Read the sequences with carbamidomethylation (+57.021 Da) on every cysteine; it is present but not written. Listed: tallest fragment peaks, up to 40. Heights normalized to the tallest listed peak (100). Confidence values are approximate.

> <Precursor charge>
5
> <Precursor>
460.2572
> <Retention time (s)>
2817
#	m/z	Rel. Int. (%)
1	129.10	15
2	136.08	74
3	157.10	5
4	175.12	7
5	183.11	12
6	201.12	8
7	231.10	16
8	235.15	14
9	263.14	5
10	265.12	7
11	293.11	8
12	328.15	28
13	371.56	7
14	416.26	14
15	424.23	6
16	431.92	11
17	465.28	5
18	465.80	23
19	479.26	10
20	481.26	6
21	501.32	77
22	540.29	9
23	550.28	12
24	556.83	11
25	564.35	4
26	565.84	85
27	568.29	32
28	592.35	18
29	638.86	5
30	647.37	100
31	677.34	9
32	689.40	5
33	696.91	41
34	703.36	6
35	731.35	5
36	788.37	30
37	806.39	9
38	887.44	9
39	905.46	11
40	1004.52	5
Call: EVGRGSYGVVYEAVIRKTSAR (90%)
Elemental formula: C100H165N31O31
Bond coverage: 8 of 20
From protein: Serine/threonine-protein kinase PDIK1L (PDIK1L, Q8N165)
Position in protein: 13-33
Precursor neutral mass: 2296.250 Da
Annotated peaks: VG-CO internal = 129.10, imm(Y) = 136.08, VG internal = 157.10, y_1 = 175.12, a_2 = 201.12, VY-CO internal = 235.15, VY internal = 263.14, YE-CO internal = 265.12, YE internal = 293.11, y_7²⁺ = 416.26, b_4-H2O = 424.23, y_11³⁺ = 431.92, y_8²⁺ = 465.80, b_5-H2O = 481.26, y_9²⁺ = 501.32, y_10-H2O²⁺ = 556.83, y_10²⁺ = 565.84, b_6-H2O = 568.29, y_11-NH3²⁺ = 638.86, y_11²⁺ = 647.37, y_12²⁺ = 696.91, b_7-H2O = 731.35, b_8-H2O = 788.37, b_8 = 806.39, b_9-H2O = 887.44, b_9 = 905.46, b_10 = 1004.52

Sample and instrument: The sample analysed here came from Homo sapiens. The enzyme used for digestion was trypsin. Dissociation method: HCD.